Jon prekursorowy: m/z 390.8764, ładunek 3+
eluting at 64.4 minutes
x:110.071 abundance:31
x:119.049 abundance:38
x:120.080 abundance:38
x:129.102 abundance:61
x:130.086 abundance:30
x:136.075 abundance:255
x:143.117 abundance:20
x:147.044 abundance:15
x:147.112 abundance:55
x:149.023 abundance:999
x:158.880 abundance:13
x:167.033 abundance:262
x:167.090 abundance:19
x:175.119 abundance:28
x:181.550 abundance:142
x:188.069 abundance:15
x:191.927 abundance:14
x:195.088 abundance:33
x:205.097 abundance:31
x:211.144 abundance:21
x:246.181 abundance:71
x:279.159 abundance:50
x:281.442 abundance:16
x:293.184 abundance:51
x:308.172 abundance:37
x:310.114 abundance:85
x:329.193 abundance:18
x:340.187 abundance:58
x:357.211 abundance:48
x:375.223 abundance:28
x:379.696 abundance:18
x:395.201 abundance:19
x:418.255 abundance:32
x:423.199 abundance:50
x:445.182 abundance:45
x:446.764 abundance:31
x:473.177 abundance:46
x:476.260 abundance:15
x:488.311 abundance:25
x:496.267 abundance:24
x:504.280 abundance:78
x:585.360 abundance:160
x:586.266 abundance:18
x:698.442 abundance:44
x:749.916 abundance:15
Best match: YDGHLPIEVK (99%)
Mods: none; Calculated monoisotopic mass: 1169.6081 Da; Precursor mass error: -0.6 ppm; Explained intensity: 42%; Bonds covered: 9 of 9; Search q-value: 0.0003; Protein match: Nicotinamide phosphoribosyltransferase (Nampt, Q99KQ4); Location: 108-117; Protein's organism: Mus musculus
Fragment ions: imm(Y) (136.075), y(5)+ (585.360), internal-DGH (310.114), y(9)++ (504.280), y(2)+ (246.181), y(1)-H2O+ (129.102), internal-PIE (340.187), y(1)+ (147.112), y(5)++ (293.184), internal-DGHL (423.199), y(3)-H2O+ (357.211), b(4)+ (473.177), a(4)+ (445.182), y(6)+ (698.442), internal-GHL (308.172), y(7)++ (418.255), imm(H) (110.071), y(8)++ (446.764), y(1)-NH3+ (130.086), y(3)+ (375.223), y(4)+ (488.311), b(5)+ (586.266)

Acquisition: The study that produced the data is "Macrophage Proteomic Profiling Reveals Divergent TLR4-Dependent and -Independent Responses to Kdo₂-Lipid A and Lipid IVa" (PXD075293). The biological material was derived from Mus musculus. Immortalized mouse bone-marrow-derived macrophages were stimulated with hexa-acylated Kdo2-lipid A or tetra-acylated lipid IVa extracellularly, by transfection, or by Pam3CSK4 priming followed by transfection (non-canonical inflammasome stimulation), and profiled by label-free proteomics. These runs are a pilot comparing acyloxyacyl hydrolase (AOAH) knockout and wild-type macrophages under double stimulation with Kdo2-lipid A. The sample: strain: immortalized bone-marrow-derived macrophages (iBMDM); material: cells; genotype: AOAH knockout; treatment: Pam3CSK4 priming then transfected Kdo2-lipid A (double stimulation); time: 6 h priming then 24 h transfection. Protein cleavage by trypsin. Spectra from LTQ Orbitrap Elite, fragmentation method HCD.